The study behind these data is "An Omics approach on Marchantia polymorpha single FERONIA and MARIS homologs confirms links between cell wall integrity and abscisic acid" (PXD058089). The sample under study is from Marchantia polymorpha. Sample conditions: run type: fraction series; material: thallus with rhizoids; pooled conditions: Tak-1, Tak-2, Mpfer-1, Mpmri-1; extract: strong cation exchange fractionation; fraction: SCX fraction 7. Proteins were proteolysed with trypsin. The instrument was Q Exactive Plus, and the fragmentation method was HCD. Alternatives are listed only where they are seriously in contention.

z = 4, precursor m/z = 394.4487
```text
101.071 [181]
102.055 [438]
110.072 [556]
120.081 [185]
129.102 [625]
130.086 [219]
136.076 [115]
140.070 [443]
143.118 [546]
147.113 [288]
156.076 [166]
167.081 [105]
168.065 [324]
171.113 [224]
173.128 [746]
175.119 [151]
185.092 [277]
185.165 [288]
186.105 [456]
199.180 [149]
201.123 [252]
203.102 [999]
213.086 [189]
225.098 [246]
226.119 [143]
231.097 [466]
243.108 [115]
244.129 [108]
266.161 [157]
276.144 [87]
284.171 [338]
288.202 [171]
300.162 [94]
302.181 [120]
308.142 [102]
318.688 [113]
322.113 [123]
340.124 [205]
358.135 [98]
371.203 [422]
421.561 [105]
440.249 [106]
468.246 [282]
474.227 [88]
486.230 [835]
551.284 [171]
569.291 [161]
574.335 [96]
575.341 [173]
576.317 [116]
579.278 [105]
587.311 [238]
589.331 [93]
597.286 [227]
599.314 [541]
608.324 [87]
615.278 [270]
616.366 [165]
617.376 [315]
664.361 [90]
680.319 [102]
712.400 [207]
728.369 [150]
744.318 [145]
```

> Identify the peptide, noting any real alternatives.
TEEDKIM[+15.9949]LLDSHK
P(correct): 99%
Other contenders: none close

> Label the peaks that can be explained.
102.055 (imm. E), 110.072 (imm. H), 129.102 (y1-H2O), 130.086 (y1-NH3), 147.113 (y1), 186.105 (y3++), 203.102 (a2), 213.086 (b2-H2O), 231.097 (b2), 266.161 (y2-H2O), 284.171 (y2), 300.162 (y5++), 322.113 (internal DSH-H2O), 340.124 (internal DSH), 371.203 (y3), 486.230 (y4), 599.314 (y5), 608.324 (y10++), 712.400 (y6)